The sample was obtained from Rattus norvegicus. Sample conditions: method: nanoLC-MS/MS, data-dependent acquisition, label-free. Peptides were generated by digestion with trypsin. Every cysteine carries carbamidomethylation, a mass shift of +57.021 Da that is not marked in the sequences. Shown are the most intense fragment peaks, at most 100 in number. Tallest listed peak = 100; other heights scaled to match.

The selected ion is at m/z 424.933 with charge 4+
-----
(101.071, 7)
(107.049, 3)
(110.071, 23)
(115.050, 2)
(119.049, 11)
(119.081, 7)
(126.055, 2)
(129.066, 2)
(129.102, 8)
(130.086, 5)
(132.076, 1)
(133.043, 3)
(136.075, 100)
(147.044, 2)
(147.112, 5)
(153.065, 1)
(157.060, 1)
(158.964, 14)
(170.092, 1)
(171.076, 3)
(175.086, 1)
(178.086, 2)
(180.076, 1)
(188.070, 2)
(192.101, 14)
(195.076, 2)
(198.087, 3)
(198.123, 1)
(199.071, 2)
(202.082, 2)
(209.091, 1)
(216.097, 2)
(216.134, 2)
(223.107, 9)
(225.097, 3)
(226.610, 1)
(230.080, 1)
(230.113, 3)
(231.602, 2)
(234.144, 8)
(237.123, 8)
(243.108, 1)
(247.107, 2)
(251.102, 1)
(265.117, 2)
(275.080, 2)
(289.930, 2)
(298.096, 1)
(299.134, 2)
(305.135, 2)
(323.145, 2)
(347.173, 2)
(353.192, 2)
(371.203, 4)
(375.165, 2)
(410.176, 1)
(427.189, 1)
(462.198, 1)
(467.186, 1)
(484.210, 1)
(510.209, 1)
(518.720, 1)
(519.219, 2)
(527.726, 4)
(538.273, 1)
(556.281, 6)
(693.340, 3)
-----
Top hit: YTQSYSNCHGQHSK 0.99
Modifications: only the fixed ones | Molecular formula: C70H101N23O25S | Calculated monoisotopic mass: 1695.7060 Da | Intensity explained: 73% | Measured neutral mass: 1695.703 Da | Residues whose order the peaks leave open: Y1-T2, Q3-Y5, G10-Q11
Peak identities:
y1 147.112
y2 234.144
y3 371.203
y5 556.281
y6 693.340
y6^2+ 347.173
y7^2+ 427.189
y8^2+ 484.210
y8^3+ 323.145
y9^2+ 527.726
b2 265.117
y1-18 129.102
y1-17 130.086
y2-18 216.134
y3-18 353.192
y5-18 538.273
y9-18^2+ 518.720
b2-18 247.107
b3-18 375.165
b4-18 462.198
a2 237.123
internal QS-18 198.087
internal SN 202.082
internal QS 216.097
internal SY-28 223.107
internal HS 225.097
internal TQ 230.113
internal SY 251.102
internal NC 275.080
internal CH 298.096
internal GQHS 410.176
imm Q 101.071
imm H 110.071
imm C(cam) 133.043
imm Y 136.075
y9-18^2+ M+1 519.219